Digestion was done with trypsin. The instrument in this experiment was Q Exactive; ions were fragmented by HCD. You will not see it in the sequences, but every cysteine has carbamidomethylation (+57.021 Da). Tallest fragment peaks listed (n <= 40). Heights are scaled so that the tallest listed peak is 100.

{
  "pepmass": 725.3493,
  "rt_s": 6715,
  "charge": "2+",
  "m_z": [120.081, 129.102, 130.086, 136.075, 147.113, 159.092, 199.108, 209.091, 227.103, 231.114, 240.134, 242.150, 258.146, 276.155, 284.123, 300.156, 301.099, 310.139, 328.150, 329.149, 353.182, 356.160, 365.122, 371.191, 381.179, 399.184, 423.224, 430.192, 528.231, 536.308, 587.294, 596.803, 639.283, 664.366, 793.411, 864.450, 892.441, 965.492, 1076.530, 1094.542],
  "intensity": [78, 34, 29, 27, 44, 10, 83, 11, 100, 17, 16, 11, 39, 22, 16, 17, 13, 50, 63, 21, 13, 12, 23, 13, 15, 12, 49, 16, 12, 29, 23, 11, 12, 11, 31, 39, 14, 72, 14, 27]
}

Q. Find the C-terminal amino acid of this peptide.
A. Lysine, symbol K.

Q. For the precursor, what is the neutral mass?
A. Result 1448.684 Da; calc: (m/z − 1.00728) × 2.

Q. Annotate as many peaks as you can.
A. y1+ +K = 147.113; y2+ +E = 276.155; y3+ +F = 423.224; y4+ +L = 536.308; y5+ +Q = 664.366; y6+ +E = 793.411; y7+ +A = 864.450; y8+ +T = 965.492; y9+ +E = 1094.542; b3+ +(-17.03)-QFP = 356.160; y1-H2O+ = 129.102; y1-NH3+ = 130.086; y2-H2O+ = 258.146; y9-H2O+ = 1076.530; y10-H2O++ = 587.294; b6-H2O+ = 639.283; a2+ = 231.114; internal PE-CO = 199.108; internal PE-H2O = 209.091; internal PE = 227.103; internal QL = 242.150; internal PET-H2O = 310.139; internal PET = 328.150; internal EQL-H2O = 353.182; internal EQL = 371.191; internal TAEQ = 430.192; internal PETAE = 528.231; imm F = 120.081

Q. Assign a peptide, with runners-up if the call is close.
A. (-17.03)-QFPETAEQLFEK
Est. probability: 0.99

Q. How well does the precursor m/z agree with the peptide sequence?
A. Compared with the calculated m/z (725.3485), the error amounts to +1.2 ppm.